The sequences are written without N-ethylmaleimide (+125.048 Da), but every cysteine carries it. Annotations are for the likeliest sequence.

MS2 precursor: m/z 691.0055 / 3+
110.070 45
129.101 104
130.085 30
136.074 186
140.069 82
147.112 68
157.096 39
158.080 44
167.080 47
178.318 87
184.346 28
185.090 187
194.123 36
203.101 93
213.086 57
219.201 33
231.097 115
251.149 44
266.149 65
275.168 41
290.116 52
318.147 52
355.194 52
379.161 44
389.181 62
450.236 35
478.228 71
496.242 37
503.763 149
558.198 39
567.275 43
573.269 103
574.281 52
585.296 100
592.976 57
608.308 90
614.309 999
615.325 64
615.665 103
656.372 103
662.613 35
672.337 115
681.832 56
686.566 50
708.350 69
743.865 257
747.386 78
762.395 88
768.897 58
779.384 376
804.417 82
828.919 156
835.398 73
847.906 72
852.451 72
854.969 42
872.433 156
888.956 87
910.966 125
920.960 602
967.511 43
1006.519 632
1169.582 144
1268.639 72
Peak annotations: 614.309 y17^3 | 1006.519 y9 | 920.960 y17^2 | 779.384 y14^2 | 743.865 y13^2 | 185.090 PS internal | 136.074 imm. Y | 828.919 y15^2 | 872.433 y16^2 | 503.763 y9^2 | 1169.582 y10 | 231.097 b2 | 129.101 y1-H2O | 573.269 PSVAAM(+15.99) internal | 203.101 a2 | 762.395 y7 | 888.956 y17-CH4SO^2 | 747.386 y14-CH4SO^2 | 1268.639 y11 | 708.350 y12^2 | 147.112 y1 | 213.086 b2-H2O | 355.194 PSVA internal | 290.116 AAM(+15.99) internal | 318.147 AM(+15.99)V internal | 167.080 PS-H2O internal | 110.070 imm. H | 567.275 b6-H2O | 275.168 y2 | 157.096 PS-CO internal | 496.242 b5-H2O | 130.085 y1-NH3
Hits:
#1 ETPSVAAM(+15.99)VYPFGGHHVQK 0.99
Calculated mass: 2069.9993 Da
Precursor error: -2.2 ppm
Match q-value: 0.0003
Neutral mass: 2069.995 Da

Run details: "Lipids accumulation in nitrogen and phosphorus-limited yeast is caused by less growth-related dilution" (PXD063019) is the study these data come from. Species listed for the study: Yarrowia lipolytica and Rhodotorula toruloides. Sample details: strain: IFO0880; material: cells; method: label-free data-dependent acquisition, Orbitrap Fusion Lumos. Enzyme: trypsin. The experiment used HCD for fragmentation.